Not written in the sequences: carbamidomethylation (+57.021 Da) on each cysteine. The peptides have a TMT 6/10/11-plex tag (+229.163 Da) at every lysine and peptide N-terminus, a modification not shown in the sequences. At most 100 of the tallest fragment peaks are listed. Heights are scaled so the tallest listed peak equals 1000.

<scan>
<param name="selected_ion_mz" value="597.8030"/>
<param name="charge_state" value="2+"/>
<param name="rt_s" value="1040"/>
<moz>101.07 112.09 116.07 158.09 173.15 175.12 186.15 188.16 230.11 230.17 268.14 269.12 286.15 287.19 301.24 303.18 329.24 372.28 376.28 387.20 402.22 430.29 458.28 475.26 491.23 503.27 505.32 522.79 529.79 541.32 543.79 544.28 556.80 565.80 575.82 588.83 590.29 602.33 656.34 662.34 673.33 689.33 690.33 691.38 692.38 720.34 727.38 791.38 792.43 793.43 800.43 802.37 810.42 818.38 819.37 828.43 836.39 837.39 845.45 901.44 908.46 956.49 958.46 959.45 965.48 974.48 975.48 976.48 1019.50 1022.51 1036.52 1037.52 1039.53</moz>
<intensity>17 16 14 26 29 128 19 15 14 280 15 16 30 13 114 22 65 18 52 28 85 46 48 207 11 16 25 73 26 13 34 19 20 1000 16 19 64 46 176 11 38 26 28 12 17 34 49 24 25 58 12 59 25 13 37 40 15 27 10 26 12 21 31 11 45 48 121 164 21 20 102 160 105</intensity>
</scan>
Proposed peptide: VEM(ox)DATQR (firm, 99%)
Modifications: oxidation on M3 | Formula: C45[13C]4H84N13[15N]O18S | Calculated mass: 1193.5913 Da | Protein: Schlafen family member 5 (Slfn5, A0A096MK60) | Position in protein: 85-92 | Observed mass: 1193.591 Da
Assignments:
| m/z | ion |
|---|---|
| 175.12 | y1 |
| 303.18 | y2 |
| 475.26 | y4 |
| 590.29 | y5 |
| 329.24 | b1 |
| 458.28 | b2 |
| 720.34 | b4 |
| 791.38 | b5 |
| 158.09 | y1-17 |
| 286.15 | y2-17 |
| 387.20 | y3-17 |
| 673.33 | y6-64 |
| 802.37 | y7-64 |
| 541.32 | b3-64 |
| 656.34 | b4-64 |
| 727.38 | b5-64 |
| 828.43 | b6-64 |
| 956.49 | b7-64 |
| 301.24 | a1 |
| 430.29 | a2 |
| 565.80 | parent-64(2+) |
| 101.07 | immonium Q |
| 112.09 | immonium R-17 |
| 230.17 | cleaved tag |
Likely co-fragmented peptide: GDTGEEK/2 at m/z 597.33, with y1 376.28, b2 402.22, b3 503.27, y2 505.32, b5 689.33, y4 691.38, y5 792.43, b6 818.38

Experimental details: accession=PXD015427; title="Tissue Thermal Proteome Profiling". Derived from Rattus norvegicus. The digestion used trypsin. Setup: Q Exactive, HCD.